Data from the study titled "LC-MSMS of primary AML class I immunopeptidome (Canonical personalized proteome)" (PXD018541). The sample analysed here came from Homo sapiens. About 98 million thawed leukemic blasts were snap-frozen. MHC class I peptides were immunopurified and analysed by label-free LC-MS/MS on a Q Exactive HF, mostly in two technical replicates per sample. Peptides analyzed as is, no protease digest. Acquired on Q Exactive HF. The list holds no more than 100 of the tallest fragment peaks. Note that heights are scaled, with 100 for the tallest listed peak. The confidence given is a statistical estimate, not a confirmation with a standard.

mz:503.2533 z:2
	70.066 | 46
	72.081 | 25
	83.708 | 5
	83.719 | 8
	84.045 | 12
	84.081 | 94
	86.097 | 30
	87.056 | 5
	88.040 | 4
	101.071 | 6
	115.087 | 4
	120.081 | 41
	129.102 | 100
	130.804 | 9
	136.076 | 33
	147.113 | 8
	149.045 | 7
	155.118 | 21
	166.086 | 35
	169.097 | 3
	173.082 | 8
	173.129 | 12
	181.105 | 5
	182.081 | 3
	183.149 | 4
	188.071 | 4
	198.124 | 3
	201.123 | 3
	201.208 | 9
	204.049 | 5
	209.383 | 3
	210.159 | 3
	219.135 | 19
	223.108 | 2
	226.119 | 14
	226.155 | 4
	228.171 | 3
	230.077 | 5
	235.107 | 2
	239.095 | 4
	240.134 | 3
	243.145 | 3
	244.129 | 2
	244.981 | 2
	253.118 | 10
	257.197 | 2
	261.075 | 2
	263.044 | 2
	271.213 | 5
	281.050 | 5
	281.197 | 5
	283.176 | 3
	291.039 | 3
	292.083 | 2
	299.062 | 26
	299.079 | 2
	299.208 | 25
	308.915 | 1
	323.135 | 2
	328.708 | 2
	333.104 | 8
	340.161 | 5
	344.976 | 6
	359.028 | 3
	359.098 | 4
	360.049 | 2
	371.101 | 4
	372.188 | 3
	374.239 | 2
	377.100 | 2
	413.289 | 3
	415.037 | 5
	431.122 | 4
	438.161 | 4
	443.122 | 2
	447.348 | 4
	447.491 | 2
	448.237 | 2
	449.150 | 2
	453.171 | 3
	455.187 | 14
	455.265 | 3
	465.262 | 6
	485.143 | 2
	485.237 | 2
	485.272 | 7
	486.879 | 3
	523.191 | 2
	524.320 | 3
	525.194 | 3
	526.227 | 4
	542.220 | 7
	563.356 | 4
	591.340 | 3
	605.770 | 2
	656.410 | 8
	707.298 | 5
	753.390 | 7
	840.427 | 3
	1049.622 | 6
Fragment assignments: imm P at 70.07, imm V at 72.08, imm Q-17 at 84.05, imm K-17 at 84.08, imm N at 87.06, imm D at 88.04, imm Q at 101.07, imm F at 120.08, y1 at 166.09, b2-18 at 210.16, b2 at 228.17, y2-18 at 235.11, y2 at 253.12, a3 at 271.21, b3-18 at 281.20, b3 at 299.21, int PQN at 340.16, int PQND at 455.19, b5 at 524.32, int PQNDS at 542.22, y6 at 707.30, b7 at 753.39, b8 at 840.43
Best hit: KVAPQNDSF [secure]
PTMs: none
Chemical formula: C44H68N12O15
Theoretical neutral mass: 1004.4927 Da
Matched intensity: 42%
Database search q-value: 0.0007
Organism: Homo sapiens
Observed mass: 1004.492 Da
Residues the ladder does not order: K1-V2, P4-Q5, N6-D7